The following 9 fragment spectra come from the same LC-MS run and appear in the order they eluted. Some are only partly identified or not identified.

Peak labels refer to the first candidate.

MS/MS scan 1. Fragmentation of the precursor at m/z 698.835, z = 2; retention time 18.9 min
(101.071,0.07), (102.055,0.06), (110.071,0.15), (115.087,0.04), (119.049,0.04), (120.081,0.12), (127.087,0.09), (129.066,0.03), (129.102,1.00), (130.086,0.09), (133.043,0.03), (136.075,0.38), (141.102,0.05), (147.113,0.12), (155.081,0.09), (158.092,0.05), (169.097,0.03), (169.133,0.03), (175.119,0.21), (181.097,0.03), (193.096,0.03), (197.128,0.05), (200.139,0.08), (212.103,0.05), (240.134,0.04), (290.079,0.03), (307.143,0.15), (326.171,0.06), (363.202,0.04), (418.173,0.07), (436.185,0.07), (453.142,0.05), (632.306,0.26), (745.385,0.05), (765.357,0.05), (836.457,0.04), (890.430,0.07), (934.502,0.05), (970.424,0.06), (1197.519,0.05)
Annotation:
* 147.113 = y1
* 307.143 = y2
* 436.185 = y3
* 632.306 = y5
* 745.385 = y6
* 1197.519 = y9
* 200.139 = b2
* 363.202 = b3
* 765.357 = b6
* 129.102 = y1-18
* 130.086 = y1-17
* 418.173 = y3-18
* 326.171 = internal PVE
* 453.142 = internal YC(+57.02)E
* 102.055 = immonium E
* 133.043 = immonium C(cam)
* 136.075 = immonium Y
Top candidate: AKYC(+57.02)ELPVEC(+57.02)K [99%]

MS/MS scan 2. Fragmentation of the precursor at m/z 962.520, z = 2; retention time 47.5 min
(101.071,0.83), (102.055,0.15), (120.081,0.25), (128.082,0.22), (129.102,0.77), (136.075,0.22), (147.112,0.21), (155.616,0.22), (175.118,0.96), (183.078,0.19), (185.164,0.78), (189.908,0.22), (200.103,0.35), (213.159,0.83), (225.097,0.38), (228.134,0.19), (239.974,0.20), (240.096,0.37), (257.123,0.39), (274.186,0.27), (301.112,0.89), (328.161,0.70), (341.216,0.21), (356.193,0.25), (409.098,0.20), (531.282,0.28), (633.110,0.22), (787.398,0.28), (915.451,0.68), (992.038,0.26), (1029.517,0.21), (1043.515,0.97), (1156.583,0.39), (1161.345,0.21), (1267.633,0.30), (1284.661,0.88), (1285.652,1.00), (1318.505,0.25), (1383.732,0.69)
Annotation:
* 175.118 = y1
* 274.186 = y2
* 531.282 = y4
* 787.398 = y6
* 915.451 = y7
* 1043.515 = y8
* 1156.583 = y9
* 1284.661 = y10
* 1383.732 = y11
* 213.159 = b2
* 1267.633 = y10-17
* 185.164 = a2
* 228.134 = internal QV
* 257.123 = internal QQ
* 341.216 = internal VQL
* 356.193 = internal QVQ
* 101.071 = immonium Q
* 102.055 = immonium E
Top candidate: VIAQ(+0.98)QVQLQQQQEQVR [40%] / VIAQQVQLQQQQEQVR selected as M+1 [35%] / VIAQQ(+0.98)VQLQQQQEQVR [20%]

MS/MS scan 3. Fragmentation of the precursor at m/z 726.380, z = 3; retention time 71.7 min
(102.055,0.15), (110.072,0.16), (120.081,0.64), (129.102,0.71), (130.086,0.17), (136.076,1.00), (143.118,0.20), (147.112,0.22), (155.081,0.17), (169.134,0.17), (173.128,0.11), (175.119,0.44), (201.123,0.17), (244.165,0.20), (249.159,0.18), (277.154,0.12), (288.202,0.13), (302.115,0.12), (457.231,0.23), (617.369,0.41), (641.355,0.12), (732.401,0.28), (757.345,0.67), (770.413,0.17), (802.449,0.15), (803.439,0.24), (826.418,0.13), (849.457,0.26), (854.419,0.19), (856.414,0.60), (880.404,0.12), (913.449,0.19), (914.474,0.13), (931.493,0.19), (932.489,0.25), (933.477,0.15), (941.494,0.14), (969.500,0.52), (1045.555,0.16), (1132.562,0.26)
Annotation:
* 175.119 = y1
* 617.369 = y6
* 732.401 = y7
* 803.439 = y8
* 932.489 = y9
* 1045.555 = y10
* 757.345 = b7
* 856.414 = b8
* 969.500 = b9
* 1132.562 = b10
* 914.474 = y9-18
* 102.055 = a1
* 249.159 = internal IY-28
* 277.154 = internal IY
* 136.076 = immonium Y
Top candidate: ERVEAGDVIYIEAN(+0.98)SGAVKR [90%]

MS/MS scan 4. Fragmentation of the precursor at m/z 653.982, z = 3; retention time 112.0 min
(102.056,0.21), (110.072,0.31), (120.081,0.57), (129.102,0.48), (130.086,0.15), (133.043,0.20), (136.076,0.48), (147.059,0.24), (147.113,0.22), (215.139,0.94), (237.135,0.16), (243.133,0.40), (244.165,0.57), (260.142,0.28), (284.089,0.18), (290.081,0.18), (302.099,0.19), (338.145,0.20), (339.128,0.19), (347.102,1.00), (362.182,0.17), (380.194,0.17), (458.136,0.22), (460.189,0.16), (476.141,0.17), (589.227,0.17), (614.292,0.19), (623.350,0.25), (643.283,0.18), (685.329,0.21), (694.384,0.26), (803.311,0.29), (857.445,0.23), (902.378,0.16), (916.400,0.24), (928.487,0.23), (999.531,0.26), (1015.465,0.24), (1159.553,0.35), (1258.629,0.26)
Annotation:
* 147.113 = y1
* 244.165 = y2
* 623.350 = y5
* 694.384 = y6
* 857.445 = y7
* 928.487 = y8
* 999.531 = y9
* 1159.553 = y10
* 1258.629 = y11
* 589.227 = b5
* 130.086 = y1-17
* 129.102 = a1
* 284.089 = internal EGD-18
* 302.099 = internal EGD
* 338.145 = internal AHE
* 362.182 = internal HEL-18
* 380.194 = internal HEL
* 102.056 = immonium E
* 110.072 = immonium H
* 133.043 = immonium C(cam)
* 136.076 = immonium Y
Top candidate: (+43.01)-IEGDMIVC(+57.02)AAYAHELPK [99%]

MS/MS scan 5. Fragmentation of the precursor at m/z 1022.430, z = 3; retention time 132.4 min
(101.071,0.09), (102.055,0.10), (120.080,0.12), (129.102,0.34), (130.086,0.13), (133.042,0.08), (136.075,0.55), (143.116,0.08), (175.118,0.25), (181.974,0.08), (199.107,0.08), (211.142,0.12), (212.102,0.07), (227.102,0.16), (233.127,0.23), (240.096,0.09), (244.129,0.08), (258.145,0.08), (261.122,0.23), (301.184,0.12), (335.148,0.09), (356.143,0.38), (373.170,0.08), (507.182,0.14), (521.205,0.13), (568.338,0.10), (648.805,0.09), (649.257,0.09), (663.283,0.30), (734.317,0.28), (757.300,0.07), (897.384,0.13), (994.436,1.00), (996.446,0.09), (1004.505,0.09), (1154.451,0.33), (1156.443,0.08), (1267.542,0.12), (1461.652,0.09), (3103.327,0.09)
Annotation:
* 175.118 = y1
* 335.148 = y2
* 521.205 = y4
* 663.283 = y6
* 734.317 = y7
* 897.384 = y8
* 994.436 = y9
* 1267.542 = y11
* 258.145 = b3
* 373.170 = b4
* 233.127 = internal PY-28
* 261.122 = internal PY
* 101.071 = immonium Q
* 102.055 = immonium E
* 133.042 = immonium C(cam)
* 136.075 = immonium Y
Top candidate: SGLDDVEASSSYSN(+0.98)EQQLC(+57.02)PYAAAGEC(+57.02)R [40%] / SGLDDVEASSSYSNEQ(+0.98)QLC(+57.02)PYAAAGEC(+57.02)R [20%] / SGLDDVEASSSYSNEQQ(+0.98)LC(+57.02)PYAAAGEC(+57.02)R [20%] / SGLDDVEASSSYSNEQQLC(+57.02)PYAAAGEC(+57.02)R selected as M+1 [5%]

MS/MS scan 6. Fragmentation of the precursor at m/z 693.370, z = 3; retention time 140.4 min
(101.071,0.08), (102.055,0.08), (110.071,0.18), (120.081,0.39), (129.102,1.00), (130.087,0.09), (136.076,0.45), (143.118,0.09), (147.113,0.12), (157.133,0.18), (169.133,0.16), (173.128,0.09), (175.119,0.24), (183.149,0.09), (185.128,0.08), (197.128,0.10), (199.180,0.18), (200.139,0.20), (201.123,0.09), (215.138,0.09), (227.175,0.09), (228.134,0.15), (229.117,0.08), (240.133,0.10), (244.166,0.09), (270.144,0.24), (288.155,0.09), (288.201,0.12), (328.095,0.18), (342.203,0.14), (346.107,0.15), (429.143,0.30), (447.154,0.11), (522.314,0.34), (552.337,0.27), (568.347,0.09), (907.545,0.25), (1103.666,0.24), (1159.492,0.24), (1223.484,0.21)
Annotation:
* 175.119 = y1
* 288.201 = y2
* 522.314 = y4
* 907.545 = y8
* 1103.666 = y10
* 552.337 = y10^2
* 101.071 = a1
* 342.203 = internal LN(+0.98)L
* 110.071 = immonium H
Top candidate: QSMTLN(+0.98)LADPVGSLKPHLR [50%] / Q(+0.98)SMTLNLADPVGSLKPHLR [35%] / QSMTLNLADPVGSLKPHLR selected as M+1 [5%]

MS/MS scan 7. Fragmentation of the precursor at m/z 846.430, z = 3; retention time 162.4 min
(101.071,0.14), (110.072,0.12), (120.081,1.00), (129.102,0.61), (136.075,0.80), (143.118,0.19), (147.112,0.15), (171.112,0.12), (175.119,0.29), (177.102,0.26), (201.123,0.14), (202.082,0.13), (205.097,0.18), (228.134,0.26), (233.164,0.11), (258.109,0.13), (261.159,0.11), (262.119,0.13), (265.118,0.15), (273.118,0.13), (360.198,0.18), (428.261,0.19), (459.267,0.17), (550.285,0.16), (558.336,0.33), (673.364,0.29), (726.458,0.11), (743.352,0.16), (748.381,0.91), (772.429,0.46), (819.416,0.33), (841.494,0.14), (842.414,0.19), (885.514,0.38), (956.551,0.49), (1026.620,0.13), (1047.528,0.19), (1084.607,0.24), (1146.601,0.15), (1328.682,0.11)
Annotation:
* 147.112 = y1
* 550.285 = y6
* 748.381 = y8
* 819.416 = y9
* 1047.528 = y11
* 1146.601 = y12
* 228.134 = b2
* 743.352 = b7
* 842.414 = b8
* 129.102 = y1-18
* 201.123 = y2-17
* 273.118 = internal SNA
* 101.071 = immonium Q
* 136.075 = immonium Y
Top candidate: VQETGDIVISNAYVDLAPTSGTSAK selected as M+1 [85%] / VQETGDIVISN(+0.98)AYVDLAPTSGTSAK [5%]

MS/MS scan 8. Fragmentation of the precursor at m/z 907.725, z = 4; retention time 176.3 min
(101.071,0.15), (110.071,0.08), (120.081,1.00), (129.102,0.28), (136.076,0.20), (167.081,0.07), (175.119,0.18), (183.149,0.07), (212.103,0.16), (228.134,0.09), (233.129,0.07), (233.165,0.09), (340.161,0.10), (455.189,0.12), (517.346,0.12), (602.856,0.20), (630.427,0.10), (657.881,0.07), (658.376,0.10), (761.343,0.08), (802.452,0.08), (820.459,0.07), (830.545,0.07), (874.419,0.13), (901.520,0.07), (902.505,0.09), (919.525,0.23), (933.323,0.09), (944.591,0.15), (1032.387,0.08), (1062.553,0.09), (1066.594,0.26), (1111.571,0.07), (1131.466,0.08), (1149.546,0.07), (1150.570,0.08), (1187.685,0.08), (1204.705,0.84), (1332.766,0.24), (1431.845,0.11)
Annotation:
* 175.119 = y1
* 517.346 = y4
* 630.427 = y5
* 830.545 = y7
* 944.591 = y8
* 1204.705 = y10
* 602.856 = y10^2
* 1332.766 = y11
* 820.459 = b7
* 919.525 = b8
* 1066.594 = b9
* 1187.685 = y10-17
* 657.881 = y11-18^2
* 658.376 = y11-17^2
* 802.452 = b7-18
* 901.520 = b8-18
* 902.505 = b8-17
* 212.103 = internal PN
* 228.134 = internal VQ
* 340.161 = internal PNQ
* 455.189 = internal PNQD
* 101.071 = immonium Q
* 120.081 = immonium F
* 136.076 = immonium Y
Top candidate: KLVQTYSVFPNQDEM(+15.99)SDVVVQPYNSLLTLKR [90%]

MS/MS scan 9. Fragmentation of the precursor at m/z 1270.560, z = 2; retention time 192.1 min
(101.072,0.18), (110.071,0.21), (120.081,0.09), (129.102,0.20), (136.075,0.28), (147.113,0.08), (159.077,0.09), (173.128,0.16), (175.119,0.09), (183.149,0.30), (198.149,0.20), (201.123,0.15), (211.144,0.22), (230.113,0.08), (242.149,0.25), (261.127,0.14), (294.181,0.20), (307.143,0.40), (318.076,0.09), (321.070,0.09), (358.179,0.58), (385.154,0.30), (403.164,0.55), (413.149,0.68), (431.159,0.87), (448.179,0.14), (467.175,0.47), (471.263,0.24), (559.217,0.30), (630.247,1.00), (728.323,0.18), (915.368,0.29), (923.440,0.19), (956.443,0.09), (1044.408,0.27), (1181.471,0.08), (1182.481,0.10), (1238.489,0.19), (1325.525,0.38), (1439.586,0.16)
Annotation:
* 147.113 = y1
* 307.143 = y2
* 467.175 = y3
* 915.368 = y7
* 1044.408 = y8
* 1181.471 = y9
* 1238.489 = y10
* 1325.525 = y11
* 129.102 = y1-18
* 559.217 = b5-18
* 110.071 = immonium H
* 136.075 = immonium Y
* 1182.481 = y9+i
Top candidate: C(+57.02)SSLQ(+0.98)APIMLLSGHEGEVYC(+57.02)C(+57.02)K [55%] / C(+57.02)SSLQAPIMLLSGHEGEVYC(+57.02)C(+57.02)K selected as M+1 [30%]

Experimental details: The biological source of the sample is Homo sapiens. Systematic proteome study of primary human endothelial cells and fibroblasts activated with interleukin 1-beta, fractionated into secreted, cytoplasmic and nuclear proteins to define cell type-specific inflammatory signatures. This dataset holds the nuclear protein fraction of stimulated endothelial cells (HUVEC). Recorded for this sample: strain: HUVEC (primary human umbilical vein endothelial cells); material: endothelial cells; treatment: interleukin 1-beta; extract: nuclear protein fraction; method: label-free DDA, Q Exactive. Digestion: trypsin. Fragmentation was done with HCD.